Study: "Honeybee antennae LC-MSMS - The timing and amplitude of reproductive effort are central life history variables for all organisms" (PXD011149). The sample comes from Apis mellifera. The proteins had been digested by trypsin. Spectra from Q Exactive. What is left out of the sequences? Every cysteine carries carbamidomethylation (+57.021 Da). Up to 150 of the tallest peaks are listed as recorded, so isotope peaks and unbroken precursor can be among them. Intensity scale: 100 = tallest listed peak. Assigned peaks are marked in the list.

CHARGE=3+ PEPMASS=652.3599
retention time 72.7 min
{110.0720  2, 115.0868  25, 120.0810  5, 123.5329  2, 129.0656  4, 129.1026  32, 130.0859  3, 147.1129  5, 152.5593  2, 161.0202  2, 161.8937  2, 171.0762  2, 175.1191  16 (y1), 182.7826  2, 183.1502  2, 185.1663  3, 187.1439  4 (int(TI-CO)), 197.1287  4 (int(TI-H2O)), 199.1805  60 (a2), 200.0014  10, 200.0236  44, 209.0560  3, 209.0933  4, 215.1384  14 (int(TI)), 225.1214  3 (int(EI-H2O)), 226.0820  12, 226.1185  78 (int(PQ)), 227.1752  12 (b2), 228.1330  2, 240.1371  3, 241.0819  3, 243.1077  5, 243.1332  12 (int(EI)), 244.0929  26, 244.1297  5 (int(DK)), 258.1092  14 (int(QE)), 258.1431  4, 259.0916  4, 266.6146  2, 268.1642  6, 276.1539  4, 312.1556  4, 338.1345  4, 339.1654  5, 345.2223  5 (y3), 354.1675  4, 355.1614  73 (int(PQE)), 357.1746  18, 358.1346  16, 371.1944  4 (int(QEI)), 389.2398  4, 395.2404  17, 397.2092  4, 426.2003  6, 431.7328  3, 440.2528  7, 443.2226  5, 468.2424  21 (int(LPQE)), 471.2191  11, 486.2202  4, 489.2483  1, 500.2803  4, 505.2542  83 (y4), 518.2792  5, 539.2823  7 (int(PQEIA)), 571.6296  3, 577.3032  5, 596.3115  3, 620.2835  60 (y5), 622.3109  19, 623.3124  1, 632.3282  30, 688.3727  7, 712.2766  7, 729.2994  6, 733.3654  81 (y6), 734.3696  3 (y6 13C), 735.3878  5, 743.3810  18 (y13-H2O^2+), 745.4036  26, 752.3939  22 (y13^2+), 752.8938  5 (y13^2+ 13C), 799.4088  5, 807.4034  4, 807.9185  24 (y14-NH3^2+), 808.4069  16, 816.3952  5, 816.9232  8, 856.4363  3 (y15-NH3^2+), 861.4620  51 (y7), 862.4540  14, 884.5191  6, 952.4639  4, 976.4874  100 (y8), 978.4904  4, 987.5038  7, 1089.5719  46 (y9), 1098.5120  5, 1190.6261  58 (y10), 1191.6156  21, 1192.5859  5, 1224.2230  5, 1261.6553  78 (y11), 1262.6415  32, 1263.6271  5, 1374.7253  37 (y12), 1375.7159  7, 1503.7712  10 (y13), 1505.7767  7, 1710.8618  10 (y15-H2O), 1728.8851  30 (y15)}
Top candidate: LLPQEIATIDKLDCGLR [0.99]
Mods: only the fixed ones
Monoisotopic mass: 1954.0557 Da
Precursor error: +1.1 ppm
Cleavages seen: 13 of 16
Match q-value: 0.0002
Taxon: Apis mellifera
Observed mass: 1954.058 Da
Likely also present: NENIEEIQNQINELEK [z=3] - y1 147.1129, b2 244.0929, y2 276.1539, b3 358.1346, y3 389.2398, b4 471.2191, y4 518.2792, y5 632.3282, b6 729.2994, y6 745.4036, y8 987.5038